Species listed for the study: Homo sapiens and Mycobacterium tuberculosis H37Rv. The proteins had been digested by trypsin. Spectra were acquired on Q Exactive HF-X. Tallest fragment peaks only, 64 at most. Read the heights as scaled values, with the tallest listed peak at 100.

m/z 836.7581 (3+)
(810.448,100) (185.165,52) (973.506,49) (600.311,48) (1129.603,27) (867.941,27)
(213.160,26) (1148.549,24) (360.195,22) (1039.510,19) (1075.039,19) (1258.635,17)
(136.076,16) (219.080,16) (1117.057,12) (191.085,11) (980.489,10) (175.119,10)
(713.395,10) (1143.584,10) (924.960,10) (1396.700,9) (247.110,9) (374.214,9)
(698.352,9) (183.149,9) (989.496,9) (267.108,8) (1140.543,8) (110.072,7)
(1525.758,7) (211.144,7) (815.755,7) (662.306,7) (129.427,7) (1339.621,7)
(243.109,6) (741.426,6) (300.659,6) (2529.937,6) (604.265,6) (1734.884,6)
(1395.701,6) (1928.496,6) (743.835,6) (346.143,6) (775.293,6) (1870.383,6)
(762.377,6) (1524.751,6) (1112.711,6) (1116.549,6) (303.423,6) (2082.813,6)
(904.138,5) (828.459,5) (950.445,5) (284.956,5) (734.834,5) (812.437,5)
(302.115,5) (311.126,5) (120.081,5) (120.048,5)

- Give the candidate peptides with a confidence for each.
  LVM[Oxidation]ATQNPIEHEGVYPLPEAQR
Certainty: near certain
Alternatives: -

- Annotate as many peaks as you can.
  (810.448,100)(y7) (185.165,52)(a2) (973.506,49)(y8) (600.311,48)(y5) (1129.603,27)(y10) (867.941,27)(y15²⁺)
(213.160,26)(b2) (1148.549,24)(y20²⁺) (360.195,22)(b3) (1039.510,19)(y18²⁺) (1075.039,19)(y19²⁺) (1258.635,17)(y11)
(136.076,16)(imm(Y)) (219.080,16)(internal M[Oxidation]A) (1117.057,12)(y20-CH4SO²⁺+i) (191.085,11)(internal M[Oxidation]A-CO) (980.489,10)(y17-NH3²⁺) (175.119,10)(y1)
(713.395,10)(y6) (1143.584,10)(unknown) (924.960,10)(y16²⁺) (1396.700,9)(y12+i) (247.110,9)(internal VM[Oxidation]) (374.214,9)(y3)
(698.352,9)(y12²⁺) (183.149,9)(internal PI-CO) (989.496,9)(unknown) (267.108,8)(internal EH) (1140.543,8)(unknown) (110.072,7)(imm(H))
(1525.758,7)(y13+i) (211.144,7)(internal PI) (815.755,7)(unknown) (662.306,7)(unknown) (129.427,7)(unknown) (1339.621,7)(unknown)
(243.109,6)(internal QN) (741.426,6)(unknown) (300.659,6)(y5²⁺) (2529.937,6)(unknown) (604.265,6)(unknown) (1734.884,6)(y15)
(1395.701,6)(y12) (1928.496,6)(unknown) (743.835,6)(unknown) (346.143,6)(unknown) (775.293,6)(unknown) (1870.383,6)(unknown)
(762.377,6)(unknown) (1524.751,6)(y13) (1112.711,6)(unknown) (1116.549,6)(y20-CH4SO²⁺) (303.423,6)(unknown) (2082.813,6)(unknown)
(904.138,5)(unknown) (828.459,5)(unknown) (950.445,5)(unknown) (284.956,5)(unknown) (734.834,5)(unknown) (812.437,5)(unknown)
(302.115,5)(unknown) (311.126,5)(unknown) (120.081,5)(unknown) (120.048,5)(unknown)

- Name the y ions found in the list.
  y1, y3, y5, y6, y7, y8, y10, y11, y12, y13, y15, y16, y18, y19 and y20.

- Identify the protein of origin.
  Chaperone MoxR1 (moxR1, Q79FN7, Mycobacterium tuberculosis), residues 177 to 198.

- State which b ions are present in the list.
  b2 and b3.

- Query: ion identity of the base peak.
  Identity of m/z 810.448: y7 - the last 7 residues (PLPEAQR), charge 1+.